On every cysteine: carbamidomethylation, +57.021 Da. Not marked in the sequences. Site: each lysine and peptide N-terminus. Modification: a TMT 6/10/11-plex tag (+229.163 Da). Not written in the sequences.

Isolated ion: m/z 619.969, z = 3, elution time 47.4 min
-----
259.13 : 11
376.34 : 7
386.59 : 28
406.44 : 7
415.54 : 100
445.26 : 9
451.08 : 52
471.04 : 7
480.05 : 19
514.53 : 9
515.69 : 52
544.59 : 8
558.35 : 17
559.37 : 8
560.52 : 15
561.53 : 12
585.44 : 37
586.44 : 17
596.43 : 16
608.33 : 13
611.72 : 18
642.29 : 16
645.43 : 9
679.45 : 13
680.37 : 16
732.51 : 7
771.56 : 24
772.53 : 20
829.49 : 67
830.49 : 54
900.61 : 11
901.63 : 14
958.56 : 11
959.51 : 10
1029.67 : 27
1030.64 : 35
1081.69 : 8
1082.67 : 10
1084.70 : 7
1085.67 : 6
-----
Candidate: AAAAAWEEPSSGN[Ammonia-loss]GTAR, more likely than not, 70%; or another sequence or form, less likely, 30%
Peak labels: 406.44 (y9-H2O 2+); 415.54 (y9 2+); 451.08 (b7 2+); 471.04 (y10-H2O 2+); 480.05 (y10 2+); 514.53 (b4); 515.69 (b8 2+); 544.59 (y11 2+); 558.35 (y6); 559.37 (y6 13C); 585.44 (b5); 586.44 (b5 13C); 645.43 (y7); 679.45 (b12 2+); 732.51 (y8); 771.56 (b6); 829.49 (y9); 900.61 (b7); 958.56 (y10); 1029.67 (b8)

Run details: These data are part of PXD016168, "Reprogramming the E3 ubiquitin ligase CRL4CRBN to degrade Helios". In terms of species, the sample is from Homo sapiens. Sample details: run type: fraction series; strain: Jurkat; material: cells; health: T-cell acute lymphoblastic leukemia cell line; time: 4 hours; tmt channels: vehicle (DMSO) x3, ALV1 1 µM, ALV2 1 µM; fraction: 18. Digestion enzyme: trypsin. Data were collected with CID fragmentation on Orbitrap Fusion Lumos. Fragment m/z values are accurate only to about 0.5.